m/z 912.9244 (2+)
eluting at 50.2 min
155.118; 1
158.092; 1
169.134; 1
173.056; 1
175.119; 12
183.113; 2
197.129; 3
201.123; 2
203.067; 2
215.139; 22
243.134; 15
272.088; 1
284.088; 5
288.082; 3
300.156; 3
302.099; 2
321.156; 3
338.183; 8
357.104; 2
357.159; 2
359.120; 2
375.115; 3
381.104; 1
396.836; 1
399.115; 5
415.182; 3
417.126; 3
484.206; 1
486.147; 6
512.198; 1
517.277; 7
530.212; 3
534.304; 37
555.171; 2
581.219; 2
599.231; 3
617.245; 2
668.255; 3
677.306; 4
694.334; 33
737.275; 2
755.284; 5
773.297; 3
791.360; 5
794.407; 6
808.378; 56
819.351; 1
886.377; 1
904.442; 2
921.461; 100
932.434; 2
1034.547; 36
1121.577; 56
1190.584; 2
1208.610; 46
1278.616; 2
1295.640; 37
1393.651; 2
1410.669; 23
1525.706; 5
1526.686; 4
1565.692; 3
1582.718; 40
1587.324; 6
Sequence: LEGDDSSSILNC[Carbamidomethyl]PVYR - high
Precursor mass error: -0.9 ppm
Explained intensity: 91%
Neutral mass: 1823.834 Da
Residues whose order the peaks leave open: L1-E2, P13-V14
Fragment ions:
mz,ion
158.092,y1-NH3
169.134,internal PV-CO
173.056,internal GD
175.119,y1
183.113,internal SI-H2O
197.129,internal PV
201.123,internal SI
203.067,internal DS
215.139,a2
243.134,b2
284.088,internal EGD-H2O
288.082,internal GDD
300.156,b3
302.099,internal EGD
321.156,y2-NH3
338.183,y2
357.159,internal C[Carbamidomethyl]PV
375.115,internal GDDS
415.182,b4
417.126,internal EGDD
512.198,b5-H2O
517.277,y4-NH3
530.212,b5
534.304,y4
599.231,b6-H2O
617.245,b6
677.306,y5-NH3
694.334,y5
773.297,b8-H2O
808.378,y6
886.377,b9-H2O
904.442,y7-NH3
921.461,y7
1034.547,y8
1121.577,y9
1208.610,y10
1278.616,y11-NH3
1295.640,y11
1393.651,y12-NH3
1410.669,y12
1525.706,y13
1565.692,y14-NH3
1582.718,y14

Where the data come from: The sample was prepared from Schistosoma mansoni. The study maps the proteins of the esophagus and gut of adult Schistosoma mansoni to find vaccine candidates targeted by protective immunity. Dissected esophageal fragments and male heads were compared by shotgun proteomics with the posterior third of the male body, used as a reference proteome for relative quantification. Sample conditions: material: esophageal fragment; time: adult, 45 days after mouse infection. Digestion protease: trypsin.